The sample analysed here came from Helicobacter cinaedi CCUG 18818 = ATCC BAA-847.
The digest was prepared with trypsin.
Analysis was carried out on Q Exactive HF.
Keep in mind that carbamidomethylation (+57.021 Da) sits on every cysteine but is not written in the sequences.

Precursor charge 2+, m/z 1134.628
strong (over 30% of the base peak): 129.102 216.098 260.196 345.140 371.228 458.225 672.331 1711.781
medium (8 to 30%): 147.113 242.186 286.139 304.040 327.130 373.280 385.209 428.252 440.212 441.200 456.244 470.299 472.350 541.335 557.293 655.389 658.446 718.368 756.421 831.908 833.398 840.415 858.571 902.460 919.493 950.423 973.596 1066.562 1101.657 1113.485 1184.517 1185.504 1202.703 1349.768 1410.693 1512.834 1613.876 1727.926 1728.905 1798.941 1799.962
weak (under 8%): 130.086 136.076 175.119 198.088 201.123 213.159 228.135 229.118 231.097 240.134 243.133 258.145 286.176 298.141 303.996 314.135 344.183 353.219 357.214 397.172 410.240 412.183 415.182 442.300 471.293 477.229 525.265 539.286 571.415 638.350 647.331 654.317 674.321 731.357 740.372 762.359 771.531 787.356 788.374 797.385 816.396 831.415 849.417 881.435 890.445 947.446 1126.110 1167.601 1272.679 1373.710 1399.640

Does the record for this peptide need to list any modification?
No, there is none to report.

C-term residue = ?
It is lysine (K).

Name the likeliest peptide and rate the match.
IKEVANTYFTQDSLSVVILK
How sure: 99%

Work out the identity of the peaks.
y1 +K (147.113) | y2 +L (260.196) | y3 +I (373.280) | y4 +V (472.350) | y5 +V (571.415) | y6 +S (658.446) | y7 +L (771.531) | y8 +S (858.571) | y9 +D (973.596) | y10 +Q (1101.657) | y11 +T (1202.703) | y12 +F (1349.768) | y13 +Y (1512.834) | y14 +T (1613.876) | y15 +N (1727.926) | y16 +A (1798.941) | b2 +IK (242.186) | b3 +E (371.228) | b4 +V (470.299) | b5 +A (541.335) | b6 +N (655.389) | b7 +T (756.421) | b8 +Y (919.493) | b9 +F (1066.562) | b10 +T (1167.601) | b12 +QD (1410.693) | b15^2+ +SLS (849.417) | y1-H2O (129.102) | y1-NH3 (130.086) | b3-H2O (353.219) | b6-NH3 (638.350) | b8-NH3 (902.460) | b13-H2O^2+ (740.372) | b14-NH3^2+ (797.385) | b15-H2O^2+ (840.415) | b16-NH3^2+ (890.445) | a4 (442.300) | precursor-NH3^2+ (1126.110) | int. SVV (286.176) | int. TQD-H2O (327.130) | int. TQD (345.140) | int. KEV (357.214) | int. KEVA (428.252) | imm Y (136.076)

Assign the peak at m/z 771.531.
That's y7 at m/z 771.531, in other words the last 7 residues (LSVVILK), charge 1+.

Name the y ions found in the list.
y1, y2, y3, y4, y5, y6, y7, y8, y9, y10, y11, y12, y13, y14, y15 and y16.